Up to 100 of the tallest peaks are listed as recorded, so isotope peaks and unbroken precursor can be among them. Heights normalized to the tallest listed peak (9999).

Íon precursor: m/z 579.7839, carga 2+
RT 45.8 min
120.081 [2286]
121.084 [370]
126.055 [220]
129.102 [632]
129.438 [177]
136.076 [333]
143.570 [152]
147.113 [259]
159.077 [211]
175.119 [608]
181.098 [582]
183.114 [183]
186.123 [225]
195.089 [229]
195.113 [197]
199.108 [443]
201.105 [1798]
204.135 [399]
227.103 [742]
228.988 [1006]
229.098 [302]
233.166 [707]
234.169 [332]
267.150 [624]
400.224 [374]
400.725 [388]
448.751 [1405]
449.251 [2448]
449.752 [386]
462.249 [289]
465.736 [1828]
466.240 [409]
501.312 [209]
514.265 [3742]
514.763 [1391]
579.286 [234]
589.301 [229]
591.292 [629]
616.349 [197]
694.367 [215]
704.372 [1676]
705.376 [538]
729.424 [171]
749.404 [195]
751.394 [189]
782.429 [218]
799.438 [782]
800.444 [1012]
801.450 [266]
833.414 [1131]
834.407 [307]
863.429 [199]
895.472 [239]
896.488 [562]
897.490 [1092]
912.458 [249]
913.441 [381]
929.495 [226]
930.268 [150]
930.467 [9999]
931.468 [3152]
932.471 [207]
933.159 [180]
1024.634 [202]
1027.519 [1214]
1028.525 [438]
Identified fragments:
- 175.119: y1 +R
- 462.249: y3 +TW
- 591.292: y4 +E
- 704.372: y5 +L
- 833.414: y6 +E
- 930.467: y7 +P
- 465.736: y7^2
- 1027.519: y8 +P
- 514.265: y8^2
- 229.098: b2 +MP
- 912.458: y7-H2O
- 913.441: y7-NH3
- 201.105: a2
- 195.113: internal PP
- 199.108: internal PE-CO
- 227.103: internal PE
- 466.240: y7^2+i
- 514.763: y8^2+i
- 705.376: y5+i
- 931.468: y7+i
- 932.471: y7+2i
- 1028.525: y8+i
Proposed peptide: MPPELETWR
Match confidence: almost certain, 99%
Mods: none
Elemental formula: C52H79N13O15S
Monoisotopic mass: 1157.5539 Da
Precursor mass error: -0.6 ppm
Matched intensity: 60%
Neutral mass: 1157.553 Da
Stretches of unproven order: T7-W8

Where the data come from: Recorded for this sample: organism: Metallosphaera javensis; material: whole cells; treatment: none (host monoculture). Protein digestion was performed with trypsin. Instrument: Orbitrap Exploris 480; fragmentation: HCD.